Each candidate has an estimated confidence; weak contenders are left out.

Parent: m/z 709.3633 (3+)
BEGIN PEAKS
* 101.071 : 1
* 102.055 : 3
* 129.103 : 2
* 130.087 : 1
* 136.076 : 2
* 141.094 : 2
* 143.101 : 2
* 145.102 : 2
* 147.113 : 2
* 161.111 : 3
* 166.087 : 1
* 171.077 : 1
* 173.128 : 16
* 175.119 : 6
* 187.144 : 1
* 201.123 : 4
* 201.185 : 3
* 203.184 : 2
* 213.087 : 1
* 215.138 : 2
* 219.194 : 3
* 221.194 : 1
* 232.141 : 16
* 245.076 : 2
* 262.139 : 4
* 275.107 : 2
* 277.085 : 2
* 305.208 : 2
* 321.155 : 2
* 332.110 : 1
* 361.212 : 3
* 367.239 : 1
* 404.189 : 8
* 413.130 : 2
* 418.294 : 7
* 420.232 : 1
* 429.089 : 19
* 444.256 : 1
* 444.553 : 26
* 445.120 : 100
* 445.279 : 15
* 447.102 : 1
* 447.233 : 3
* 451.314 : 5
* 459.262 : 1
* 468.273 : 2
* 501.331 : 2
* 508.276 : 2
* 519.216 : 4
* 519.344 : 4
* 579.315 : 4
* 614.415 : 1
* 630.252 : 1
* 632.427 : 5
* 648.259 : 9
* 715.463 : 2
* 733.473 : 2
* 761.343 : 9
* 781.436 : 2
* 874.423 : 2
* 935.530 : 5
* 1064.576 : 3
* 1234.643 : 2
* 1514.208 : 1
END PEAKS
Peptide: (itraq8)-LTLTSDESTLIEDGN(deam)GR 0.98
PTMs: an iTRAQ 8-plex tag on the N-terminus and deamidation on N15
Theoretical neutral mass: 2125.0693 Da
Precursor mass error: -0.6 ppm
Cleavages seen: 13 of 16
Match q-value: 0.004
Order taken from the database: S5-D6, S8-T9, G14-N15
Fragment ions: 102.055 (immonium E); 175.119 (y1); 232.141 (y2); 305.208 (cleaved tag); 332.110 (internal-SDE); 404.189 (y4); 418.294 (b1); 501.331 (b2-H2O); 519.216 (y5); 519.344 (b2); 614.415 (b3-H2O); 630.252 (y6-H2O); 632.427 (b3); 648.259 (y6); 715.463 (b4-H2O); 733.473 (b4); 761.343 (y7); 874.423 (y8); 935.530 (b6); 1064.576 (b7); 1234.643 (b9-H2O)

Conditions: Source organism: Rattus rattus. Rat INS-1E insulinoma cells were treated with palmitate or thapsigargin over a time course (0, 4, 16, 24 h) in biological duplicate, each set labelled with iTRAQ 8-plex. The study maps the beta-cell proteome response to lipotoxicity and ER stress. The digest was prepared with trypsin. The spectra come from LTQ Orbitrap Velos, and fragmentation was by HCD.